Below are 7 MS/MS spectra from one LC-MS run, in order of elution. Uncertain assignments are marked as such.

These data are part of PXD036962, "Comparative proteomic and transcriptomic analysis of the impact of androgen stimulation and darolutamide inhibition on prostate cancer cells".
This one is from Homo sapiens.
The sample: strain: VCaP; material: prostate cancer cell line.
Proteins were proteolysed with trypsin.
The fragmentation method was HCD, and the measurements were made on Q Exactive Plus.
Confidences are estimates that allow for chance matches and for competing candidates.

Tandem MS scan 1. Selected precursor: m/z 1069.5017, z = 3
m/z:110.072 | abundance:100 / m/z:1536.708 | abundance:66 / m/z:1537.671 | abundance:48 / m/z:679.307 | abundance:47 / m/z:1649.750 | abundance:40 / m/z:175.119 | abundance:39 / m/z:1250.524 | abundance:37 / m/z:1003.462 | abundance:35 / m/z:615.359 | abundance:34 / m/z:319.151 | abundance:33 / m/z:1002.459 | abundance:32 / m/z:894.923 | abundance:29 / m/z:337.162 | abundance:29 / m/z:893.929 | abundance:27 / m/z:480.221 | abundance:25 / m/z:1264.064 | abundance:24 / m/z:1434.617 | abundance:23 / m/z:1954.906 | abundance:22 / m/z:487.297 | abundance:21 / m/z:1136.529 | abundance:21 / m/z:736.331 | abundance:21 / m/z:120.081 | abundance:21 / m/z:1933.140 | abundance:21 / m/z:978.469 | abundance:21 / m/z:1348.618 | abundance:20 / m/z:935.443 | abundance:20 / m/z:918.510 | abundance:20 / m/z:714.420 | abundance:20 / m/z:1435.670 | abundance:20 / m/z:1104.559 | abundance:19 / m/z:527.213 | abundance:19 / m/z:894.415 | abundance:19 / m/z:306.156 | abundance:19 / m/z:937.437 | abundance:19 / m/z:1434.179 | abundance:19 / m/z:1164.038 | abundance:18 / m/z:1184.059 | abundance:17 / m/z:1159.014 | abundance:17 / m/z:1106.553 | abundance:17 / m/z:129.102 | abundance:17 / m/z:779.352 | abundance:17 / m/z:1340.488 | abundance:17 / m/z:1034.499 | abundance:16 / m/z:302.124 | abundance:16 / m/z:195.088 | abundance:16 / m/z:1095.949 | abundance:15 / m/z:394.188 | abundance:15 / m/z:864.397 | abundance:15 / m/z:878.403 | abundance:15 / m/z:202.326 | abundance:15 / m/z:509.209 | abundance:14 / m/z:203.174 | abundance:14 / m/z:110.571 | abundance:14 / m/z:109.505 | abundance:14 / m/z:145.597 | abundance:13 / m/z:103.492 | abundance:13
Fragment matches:
110.072 H immonium
1537.671 b17-H2O
679.307 b7
175.119 y1
1250.524 b14
615.359 y6
319.151 b3-H2O
894.923 y17++
337.162 b3
487.297 y5
1136.529 y22++
736.331 b8
120.081 F immonium
935.443 b11
918.510 y9
714.420 y7
1435.670 y30++
1104.559 y11
306.156 int(PAH)
1034.499 y20-H2O++
195.088 int(HG)
394.188 b4
878.403 b10
509.209 b5
Candidate peptides:
1. AQHGDGLGAAGGEEPAHICVECGEGFVQGAALR: good, 90%
Measured neutral mass: 3205.483 Da; Stretches of unproven order: A1-H3, G6-L7, G12-E14, P15-A16, H17-C22, G23-E24, G25-F26, G29-L32

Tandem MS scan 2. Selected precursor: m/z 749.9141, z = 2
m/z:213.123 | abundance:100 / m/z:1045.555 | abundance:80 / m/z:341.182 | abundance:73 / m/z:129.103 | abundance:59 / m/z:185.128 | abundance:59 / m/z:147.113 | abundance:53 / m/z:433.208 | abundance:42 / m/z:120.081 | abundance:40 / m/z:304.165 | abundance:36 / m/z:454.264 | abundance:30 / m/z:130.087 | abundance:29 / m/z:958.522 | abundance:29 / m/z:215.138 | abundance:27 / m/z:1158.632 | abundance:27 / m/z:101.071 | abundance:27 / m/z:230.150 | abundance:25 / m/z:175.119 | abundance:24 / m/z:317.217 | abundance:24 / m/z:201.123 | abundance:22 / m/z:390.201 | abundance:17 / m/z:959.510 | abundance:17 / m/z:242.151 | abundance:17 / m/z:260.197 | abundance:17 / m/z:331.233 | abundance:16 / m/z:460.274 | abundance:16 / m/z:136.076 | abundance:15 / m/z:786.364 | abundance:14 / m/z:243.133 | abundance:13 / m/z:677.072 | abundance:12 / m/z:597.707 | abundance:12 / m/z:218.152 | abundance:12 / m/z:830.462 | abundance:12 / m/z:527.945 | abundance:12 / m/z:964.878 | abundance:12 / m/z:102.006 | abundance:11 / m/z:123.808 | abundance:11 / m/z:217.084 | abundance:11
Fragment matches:
213.123 b2
1045.555 y10
341.182 b3
129.103 y1-H2O
185.128 a2
147.113 y1
454.264 b4
130.087 y1-NH3
958.522 y9
215.138 int(LE-CO)
1158.632 y11
101.071 Q immonium
201.123 int(LS)
242.151 int(IQ)
260.197 y2
331.233 y3
460.274 y4
243.133 int(LE)
830.462 y7
Candidate peptides:
1. (fo)-AIQLSGAEQLEALK: good, 85%
2. none of these: speculative, 15%
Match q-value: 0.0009; Measured neutral mass: 1497.814 Da; Stretches of unproven order: A1-I2, G6-A7, E8-L10

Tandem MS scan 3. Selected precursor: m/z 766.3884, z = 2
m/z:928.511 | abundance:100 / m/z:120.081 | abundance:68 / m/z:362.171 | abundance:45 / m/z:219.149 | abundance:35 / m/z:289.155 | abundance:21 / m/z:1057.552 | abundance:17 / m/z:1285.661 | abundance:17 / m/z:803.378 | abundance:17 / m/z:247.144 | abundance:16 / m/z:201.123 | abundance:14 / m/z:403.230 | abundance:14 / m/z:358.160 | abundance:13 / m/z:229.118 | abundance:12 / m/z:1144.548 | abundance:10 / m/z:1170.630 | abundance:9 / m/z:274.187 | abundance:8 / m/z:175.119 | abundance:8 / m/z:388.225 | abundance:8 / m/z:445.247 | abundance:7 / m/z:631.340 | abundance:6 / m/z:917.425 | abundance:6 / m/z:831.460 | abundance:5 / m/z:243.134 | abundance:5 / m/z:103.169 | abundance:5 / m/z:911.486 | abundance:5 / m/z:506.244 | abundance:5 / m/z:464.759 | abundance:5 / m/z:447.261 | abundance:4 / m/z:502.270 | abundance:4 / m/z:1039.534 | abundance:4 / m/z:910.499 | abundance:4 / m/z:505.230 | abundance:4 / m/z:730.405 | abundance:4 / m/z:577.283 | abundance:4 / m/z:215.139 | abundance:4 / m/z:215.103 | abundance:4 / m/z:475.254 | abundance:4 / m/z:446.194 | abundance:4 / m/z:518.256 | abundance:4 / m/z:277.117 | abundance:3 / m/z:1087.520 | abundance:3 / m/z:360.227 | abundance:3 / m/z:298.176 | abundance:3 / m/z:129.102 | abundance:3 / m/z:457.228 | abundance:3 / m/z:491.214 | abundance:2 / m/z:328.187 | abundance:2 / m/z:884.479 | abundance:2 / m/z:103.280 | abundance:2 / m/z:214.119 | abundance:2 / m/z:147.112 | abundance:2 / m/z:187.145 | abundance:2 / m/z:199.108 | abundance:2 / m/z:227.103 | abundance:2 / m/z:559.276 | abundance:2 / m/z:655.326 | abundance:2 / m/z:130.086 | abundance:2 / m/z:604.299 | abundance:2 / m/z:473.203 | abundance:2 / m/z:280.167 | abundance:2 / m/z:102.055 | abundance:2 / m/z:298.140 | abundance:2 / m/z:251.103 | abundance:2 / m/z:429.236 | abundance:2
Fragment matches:
120.081 F immonium
289.155 b2
803.378 y7
1144.548 y11
388.225 b3
445.247 b4
917.425 y8
506.244 y4
502.270 b5
577.283 y5
1087.520 y10
360.227 a3
129.102 y1-H2O
214.119 int(VGG)
147.112 y1
559.276 y5-H2O
130.086 y1-NH3
102.055 E immonium
298.140 int(PEA)
Candidate peptides:
1. (fo)-IFVGGLNPEATEEK: good, 90%
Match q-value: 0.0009; Measured neutral mass: 1530.762 Da; Stretches of unproven order: I1-F2, P8-E9, T11-E13

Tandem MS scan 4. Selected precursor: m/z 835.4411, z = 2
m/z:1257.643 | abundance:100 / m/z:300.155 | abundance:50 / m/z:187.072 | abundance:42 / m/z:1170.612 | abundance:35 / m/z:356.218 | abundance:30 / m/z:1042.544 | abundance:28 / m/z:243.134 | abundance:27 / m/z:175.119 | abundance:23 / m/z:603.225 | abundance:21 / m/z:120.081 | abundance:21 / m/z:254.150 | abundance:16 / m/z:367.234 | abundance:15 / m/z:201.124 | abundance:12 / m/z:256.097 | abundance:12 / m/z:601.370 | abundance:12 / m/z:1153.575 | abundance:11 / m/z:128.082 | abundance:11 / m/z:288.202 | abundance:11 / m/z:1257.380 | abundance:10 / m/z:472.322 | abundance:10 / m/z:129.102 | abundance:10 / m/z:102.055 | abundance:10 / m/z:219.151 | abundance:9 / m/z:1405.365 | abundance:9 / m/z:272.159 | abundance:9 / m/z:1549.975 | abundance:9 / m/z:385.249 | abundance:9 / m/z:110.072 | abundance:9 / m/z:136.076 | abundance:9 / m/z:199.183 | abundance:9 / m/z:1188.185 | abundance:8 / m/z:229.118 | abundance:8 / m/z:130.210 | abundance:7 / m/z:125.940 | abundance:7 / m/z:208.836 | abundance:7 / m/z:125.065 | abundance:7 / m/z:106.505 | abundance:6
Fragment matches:
1257.643 y12
300.155 b3
187.072 b2
1170.612 y11
1042.544 y10
243.134 int(LE)
175.119 y1
201.124 int(IS)
601.370 y5
1153.575 y11-NH3
288.202 y2
472.322 y4
102.055 a1
272.159 a3
Candidate peptides:
1. EGLISQD(-h2o)GSSLEALLR: fair, 65%
2. EGLISQDGS(-h2o)SLEALLR: speculative, 10%
3. EGLISQDGSS(-h2o)LEALLR: speculative, 10%
4. none of these: speculative, 15%
Too few site-determining ions to place the modification firmly.
Measured neutral mass: 1668.868 Da

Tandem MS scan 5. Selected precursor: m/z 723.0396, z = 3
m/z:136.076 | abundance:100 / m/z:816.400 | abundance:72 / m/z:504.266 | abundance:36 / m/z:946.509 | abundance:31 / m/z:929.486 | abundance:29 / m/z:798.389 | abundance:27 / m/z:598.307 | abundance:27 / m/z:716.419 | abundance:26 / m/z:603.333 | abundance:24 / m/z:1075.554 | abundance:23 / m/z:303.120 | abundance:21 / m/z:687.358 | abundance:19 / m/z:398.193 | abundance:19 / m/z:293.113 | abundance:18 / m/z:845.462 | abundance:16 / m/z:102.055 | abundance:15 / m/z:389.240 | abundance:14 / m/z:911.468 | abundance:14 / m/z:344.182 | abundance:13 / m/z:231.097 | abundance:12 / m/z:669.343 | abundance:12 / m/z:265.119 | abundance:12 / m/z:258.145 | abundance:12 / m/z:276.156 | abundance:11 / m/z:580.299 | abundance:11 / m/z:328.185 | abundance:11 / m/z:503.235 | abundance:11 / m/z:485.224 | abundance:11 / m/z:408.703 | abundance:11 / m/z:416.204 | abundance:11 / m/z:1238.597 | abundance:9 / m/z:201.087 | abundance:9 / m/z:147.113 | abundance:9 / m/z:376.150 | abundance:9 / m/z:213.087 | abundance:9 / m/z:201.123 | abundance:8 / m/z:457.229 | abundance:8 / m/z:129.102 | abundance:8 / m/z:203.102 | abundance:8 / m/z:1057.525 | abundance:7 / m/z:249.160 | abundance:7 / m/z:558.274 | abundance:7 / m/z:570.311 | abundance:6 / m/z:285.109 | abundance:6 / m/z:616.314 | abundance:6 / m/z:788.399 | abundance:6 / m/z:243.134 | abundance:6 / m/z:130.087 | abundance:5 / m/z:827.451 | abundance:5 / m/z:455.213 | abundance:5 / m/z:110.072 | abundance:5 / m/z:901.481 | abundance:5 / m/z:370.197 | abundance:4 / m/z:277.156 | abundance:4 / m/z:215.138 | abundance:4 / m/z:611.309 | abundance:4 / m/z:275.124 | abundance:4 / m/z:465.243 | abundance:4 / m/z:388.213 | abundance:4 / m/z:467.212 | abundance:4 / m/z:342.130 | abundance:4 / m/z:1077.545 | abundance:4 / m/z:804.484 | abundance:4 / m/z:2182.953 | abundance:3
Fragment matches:
136.076 Y immonium
816.400 b7
504.266 y4
946.509 y8
929.486 b8
798.389 b7-H2O
598.307 b5-H2O
716.419 y6
603.333 y5
1075.554 y9
303.120 b2
687.358 b6
398.193 b3-H2O
293.113 int(YE)
845.462 y7
102.055 E immonium
389.240 y3
911.468 b8-H2O
344.182 b6++
231.097 int(ET)
669.343 b6-H2O
265.119 int(YE-CO)
258.145 y2-H2O
276.156 y2
328.185 int(LVD)
503.235 b4
485.224 b4-H2O
408.703 b7++
416.204 b3
201.087 int(AE)
147.113 y1
213.087 int(ET-H2O)
201.123 int(IS)
457.229 int(ELVD)
129.102 y1-H2O
203.102 int(ET-CO)
249.160 int(IY-CO)
285.109 b2-H2O
616.314 b5
243.134 int(EI)
130.087 y1-NH3
827.451 y7-H2O
110.072 H immonium
277.156 int(IY)
215.138 int(EI-CO)
275.124 a2
465.243 b8++
388.213 a3
Candidate peptides:
1. (fo)-HHISIAEIYETELVDIEK: good, 90%
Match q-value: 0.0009; Measured neutral mass: 2166.097 Da; Stretches of unproven order: H1-H2

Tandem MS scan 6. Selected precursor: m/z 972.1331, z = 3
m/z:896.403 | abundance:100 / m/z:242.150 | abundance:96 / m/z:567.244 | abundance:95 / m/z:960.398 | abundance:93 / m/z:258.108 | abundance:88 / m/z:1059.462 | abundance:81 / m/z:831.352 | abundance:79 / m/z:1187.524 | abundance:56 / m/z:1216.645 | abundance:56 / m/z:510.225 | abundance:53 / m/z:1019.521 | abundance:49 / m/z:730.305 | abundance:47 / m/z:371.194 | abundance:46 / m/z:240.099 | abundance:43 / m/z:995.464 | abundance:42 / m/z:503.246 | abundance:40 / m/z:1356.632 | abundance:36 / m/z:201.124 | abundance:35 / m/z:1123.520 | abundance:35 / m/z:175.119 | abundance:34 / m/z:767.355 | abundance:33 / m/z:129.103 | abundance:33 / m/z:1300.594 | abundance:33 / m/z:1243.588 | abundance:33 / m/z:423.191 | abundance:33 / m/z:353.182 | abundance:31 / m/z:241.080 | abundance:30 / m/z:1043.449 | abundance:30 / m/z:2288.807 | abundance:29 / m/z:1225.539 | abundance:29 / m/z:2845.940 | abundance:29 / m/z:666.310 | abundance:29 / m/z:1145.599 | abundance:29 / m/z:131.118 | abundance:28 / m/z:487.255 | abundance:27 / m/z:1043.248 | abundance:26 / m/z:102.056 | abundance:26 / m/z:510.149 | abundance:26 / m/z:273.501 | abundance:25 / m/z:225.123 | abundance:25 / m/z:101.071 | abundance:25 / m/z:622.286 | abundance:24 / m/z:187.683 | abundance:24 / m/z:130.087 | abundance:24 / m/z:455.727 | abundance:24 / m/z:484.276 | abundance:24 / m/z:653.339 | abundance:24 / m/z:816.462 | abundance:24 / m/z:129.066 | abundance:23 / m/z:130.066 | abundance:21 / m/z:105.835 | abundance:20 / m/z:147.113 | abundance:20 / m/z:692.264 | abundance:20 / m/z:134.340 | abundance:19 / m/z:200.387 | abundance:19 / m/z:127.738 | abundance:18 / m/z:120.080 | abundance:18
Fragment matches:
896.403 y8-CH4SO
242.150 int(LQ)
567.244 y5
960.398 y8
258.108 b2
1059.462 y9
831.352 y7
1187.524 y10
510.225 y4
730.305 y6
371.194 int(LQE)
240.099 b2-H2O
995.464 y9-CH4SO
503.246 y5-CH4SO
201.124 int(SI)
1123.520 y10-CH4SO
767.355 y7-CH4SO
129.103 y1-H2O
1300.594 y11
1243.588 b12
423.191 y3
353.182 int(LQE-H2O)
241.080 b2-NH3
1043.449 b10
666.310 y6-CH4SO
102.056 a1
101.071 Q immonium
622.286 b12++
130.087 y1-NH3
484.276 int(ILQE)
130.066 y2-NH3++
147.113 y1
Candidate peptides:
1. EQN(deam)GDVKEAASILQELQVETYGSM(ox)EK picked at isotope +1: good, 90%
Measured neutral mass: 2913.377 Da (M+1 peak); Stretches of unproven order: E1-Q2, N3-A10, S11-I12, L13-E15, M24-E25

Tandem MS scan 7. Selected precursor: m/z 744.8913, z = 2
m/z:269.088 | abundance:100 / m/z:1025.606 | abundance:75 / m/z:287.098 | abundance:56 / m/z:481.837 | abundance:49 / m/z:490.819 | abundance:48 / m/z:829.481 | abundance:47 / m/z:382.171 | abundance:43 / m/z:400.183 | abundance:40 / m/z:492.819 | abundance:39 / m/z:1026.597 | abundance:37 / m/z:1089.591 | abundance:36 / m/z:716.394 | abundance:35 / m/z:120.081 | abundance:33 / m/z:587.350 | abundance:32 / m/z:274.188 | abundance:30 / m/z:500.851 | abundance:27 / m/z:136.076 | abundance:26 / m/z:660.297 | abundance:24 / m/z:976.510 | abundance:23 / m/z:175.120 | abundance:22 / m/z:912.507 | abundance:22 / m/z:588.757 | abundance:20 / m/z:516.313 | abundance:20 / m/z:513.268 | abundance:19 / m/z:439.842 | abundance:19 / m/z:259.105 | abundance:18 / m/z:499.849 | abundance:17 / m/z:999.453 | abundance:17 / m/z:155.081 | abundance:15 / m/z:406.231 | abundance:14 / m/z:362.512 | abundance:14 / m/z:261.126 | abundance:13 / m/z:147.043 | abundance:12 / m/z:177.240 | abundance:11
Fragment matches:
269.088 b3-H2O
287.098 b3
829.481 y7
382.171 b4-H2O
400.183 b4
1089.591 y9
716.394 y6
587.350 y5
274.188 y2
660.297 b6
976.510 y8
516.313 y4
513.268 b5
259.105 a3
406.231 y7-H2O++
261.126 int(IM(ox))
Candidate peptides:
1. (fo)-GNSIIM(ox)LEALERV: good, 85%
2. none of these: speculative, 15%
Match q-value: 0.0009; Measured neutral mass: 1487.768 Da; Stretches of unproven order: G1-S3, L10-E11, R12-V13